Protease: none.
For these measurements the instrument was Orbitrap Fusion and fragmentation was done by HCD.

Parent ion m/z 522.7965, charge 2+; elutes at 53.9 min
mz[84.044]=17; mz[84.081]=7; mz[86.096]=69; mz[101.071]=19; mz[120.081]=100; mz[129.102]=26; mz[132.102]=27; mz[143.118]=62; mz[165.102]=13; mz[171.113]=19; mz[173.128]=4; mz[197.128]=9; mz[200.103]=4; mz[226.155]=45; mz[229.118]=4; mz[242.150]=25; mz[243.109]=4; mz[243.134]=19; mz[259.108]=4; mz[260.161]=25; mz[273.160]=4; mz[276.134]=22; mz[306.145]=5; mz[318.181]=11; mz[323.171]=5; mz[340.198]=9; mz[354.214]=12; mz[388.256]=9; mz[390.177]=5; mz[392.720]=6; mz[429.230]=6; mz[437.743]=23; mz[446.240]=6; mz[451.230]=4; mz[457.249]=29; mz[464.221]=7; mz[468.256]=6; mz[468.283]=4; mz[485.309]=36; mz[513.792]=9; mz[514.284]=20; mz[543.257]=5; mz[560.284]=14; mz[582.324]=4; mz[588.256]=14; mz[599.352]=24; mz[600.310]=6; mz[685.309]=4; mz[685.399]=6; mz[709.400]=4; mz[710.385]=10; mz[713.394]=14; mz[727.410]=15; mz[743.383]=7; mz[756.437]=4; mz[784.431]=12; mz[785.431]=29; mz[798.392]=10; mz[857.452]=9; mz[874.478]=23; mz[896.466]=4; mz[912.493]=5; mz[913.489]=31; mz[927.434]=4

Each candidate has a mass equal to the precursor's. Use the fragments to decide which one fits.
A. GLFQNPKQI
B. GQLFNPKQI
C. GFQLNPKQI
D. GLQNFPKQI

A, that is, GLFQNPKQI.

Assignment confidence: 99%
Ions assigned:
Imm-F	120.081
Imm-L/I	86.096
a2	143.118
int PK	226.155
y4	485.309
b8	913.489
b7	785.431
b8(2+)	457.249
y1	132.102
y2-18	242.150
y2	260.161
y5	599.352
y7	874.478
y7(2+)	437.743
int FQ	276.134
precursor-17(2+)	514.284
Imm-Q	101.071
y2-17	243.134
b2	171.113
Imm-Q-17	84.044
y6	727.410
b5	560.284
int PKQ	354.214
b3	318.181
y6-17	710.385
y3	388.256
precursor-18(2+)	513.792
int NPK	340.198
y7-17	857.452
Imm-K-17	84.081
y7-17(2+)	429.230
int QNPK	468.256
b4	446.240
int FQN	390.177
b5-17	543.257
y5-17	582.324
y4-17	468.283
b8-17	896.466
int QN	243.109